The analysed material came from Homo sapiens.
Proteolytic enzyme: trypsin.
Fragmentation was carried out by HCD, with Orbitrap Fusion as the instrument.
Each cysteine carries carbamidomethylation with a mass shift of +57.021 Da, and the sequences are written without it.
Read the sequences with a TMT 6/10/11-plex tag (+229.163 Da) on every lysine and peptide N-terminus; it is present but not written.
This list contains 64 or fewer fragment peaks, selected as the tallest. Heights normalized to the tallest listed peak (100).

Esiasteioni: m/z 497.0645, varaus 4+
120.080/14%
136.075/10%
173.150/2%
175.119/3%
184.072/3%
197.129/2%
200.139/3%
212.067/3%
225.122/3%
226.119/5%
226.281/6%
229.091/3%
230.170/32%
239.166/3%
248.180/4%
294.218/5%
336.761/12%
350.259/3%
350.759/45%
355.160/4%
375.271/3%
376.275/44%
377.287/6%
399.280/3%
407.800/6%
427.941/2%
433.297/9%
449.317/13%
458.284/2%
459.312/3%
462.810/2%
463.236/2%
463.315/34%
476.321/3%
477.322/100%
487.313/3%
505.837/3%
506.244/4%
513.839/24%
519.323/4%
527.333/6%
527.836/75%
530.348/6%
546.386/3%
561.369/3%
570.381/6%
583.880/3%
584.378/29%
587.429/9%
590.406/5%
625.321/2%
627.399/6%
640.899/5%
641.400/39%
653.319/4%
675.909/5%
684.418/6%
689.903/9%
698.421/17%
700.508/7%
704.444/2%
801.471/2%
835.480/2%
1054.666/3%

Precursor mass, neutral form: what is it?
Subtract 1.00728 from the m/z and multiply the result by 4: 1984.229 Da.

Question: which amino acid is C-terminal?
K, that is, lysine.

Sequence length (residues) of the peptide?
It contains 11 residues.

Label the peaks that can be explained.
376.275 = y1+ | 477.322 = y2+ | 239.166 = y2++ | 590.406 = y3+ | 704.444 = y4+ | 587.429 = b1+ | 294.218 = b1++ | 700.508 = b2+ | 350.759 = b2++ | 463.315 = b4++ | 1054.666 = b5+ | 527.836 = b5++ | 584.378 = b6++ | 641.400 = b7++ | 698.421 = b8++ | 459.312 = y2-H2O+ | 801.471 = y5-NH3+ | 519.323 = b5-NH3++ | 689.903 = b8-NH3++ | 226.119 = internal-PQ | 229.091 = internal-NN | 355.160 = internal-PQE | 230.170 = intact tag

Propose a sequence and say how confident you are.
KIPQELNNITK, probability 99%